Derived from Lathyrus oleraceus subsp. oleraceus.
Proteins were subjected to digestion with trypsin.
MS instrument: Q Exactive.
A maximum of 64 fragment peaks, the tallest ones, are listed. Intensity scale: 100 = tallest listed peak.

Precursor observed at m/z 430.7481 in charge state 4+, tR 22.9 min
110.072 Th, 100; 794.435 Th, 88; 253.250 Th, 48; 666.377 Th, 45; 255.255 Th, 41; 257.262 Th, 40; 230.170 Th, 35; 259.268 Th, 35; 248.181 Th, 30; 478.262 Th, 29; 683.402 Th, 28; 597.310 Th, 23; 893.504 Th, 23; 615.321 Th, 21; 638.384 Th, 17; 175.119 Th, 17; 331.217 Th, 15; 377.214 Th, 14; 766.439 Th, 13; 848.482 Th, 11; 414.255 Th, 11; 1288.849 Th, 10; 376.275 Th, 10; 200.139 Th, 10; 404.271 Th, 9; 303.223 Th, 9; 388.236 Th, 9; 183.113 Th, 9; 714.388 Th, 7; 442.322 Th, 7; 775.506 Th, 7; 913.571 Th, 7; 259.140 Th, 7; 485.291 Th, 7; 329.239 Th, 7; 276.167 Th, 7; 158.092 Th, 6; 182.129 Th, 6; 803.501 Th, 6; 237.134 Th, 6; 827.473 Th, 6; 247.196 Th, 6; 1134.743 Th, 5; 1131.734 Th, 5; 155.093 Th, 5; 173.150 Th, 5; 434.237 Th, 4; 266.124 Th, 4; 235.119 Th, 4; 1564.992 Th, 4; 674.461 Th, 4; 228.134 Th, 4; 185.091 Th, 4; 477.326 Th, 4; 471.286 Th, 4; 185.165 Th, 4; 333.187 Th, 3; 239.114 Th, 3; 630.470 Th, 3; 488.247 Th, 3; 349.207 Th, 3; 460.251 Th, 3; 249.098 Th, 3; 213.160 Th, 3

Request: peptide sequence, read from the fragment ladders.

With m/z 430.7481 and charge 4+, the precursor has a neutral mass of 1718.963 Da.

y ions read from the C-terminal end; the starting point is water plus a proton (19.018):
y1 175.119: +156.101 = R
y2 276.167: +101.048 = T
y3 377.214: +101.047 = T
y4 478.262: +101.048 = T
y5 615.321: +137.059 = H
y6 714.388: +99.067 = V
y7 827.473: +113.085 = L/I
From: last y ion; to: whole peptide (MH+); difference: 892.50 = a gap, left open

b ladder from the N-terminus, baseline proton = 1.007:
b1 331.217: +330.210 = T with the terminal +229.16
b? 666.377: +335.160 = a gap, left open
b? 794.435: +128.058 = Q
b? 893.504: +99.069 = V

So far the sequence reads (tmt)-T[gap 335.160]QVLVHTTTR, with masses in place of the unread parts. Leu and Ile weigh the same, so both are written L.

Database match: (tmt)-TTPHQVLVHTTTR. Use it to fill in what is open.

The gap of 335.160 is TPH, calculated 335.159.
Whole peptide: calculated 1718.963 Da, measured 1718.963.

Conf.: secure
Fragment ions: 110.072 [H immonium], 794.435 [b5], 666.377 [b4], 230.170 [tag ion], 478.262 [y4], 597.310 [y5-H2O], 893.504 [b6], 615.321 [y5], 638.384 [a4], 175.119 [y1], 331.217 [b1], 377.214 [y3], 766.439 [a5], 414.255 [b2-H2O], 200.139 [int QV-CO], 404.271 [a2], 303.223 [a1], 714.388 [y6], 259.140 [y2-NH3], 276.167 [y2], 158.092 [y1-NH3], 237.134 [int VH], 827.473 [y7], 266.124 [int HQ], 235.119 [int PH], 228.134 [int QV], 185.165 [int VL-CO], 239.114 [int HT], 460.251 [y4-H2O], 213.160 [int VL]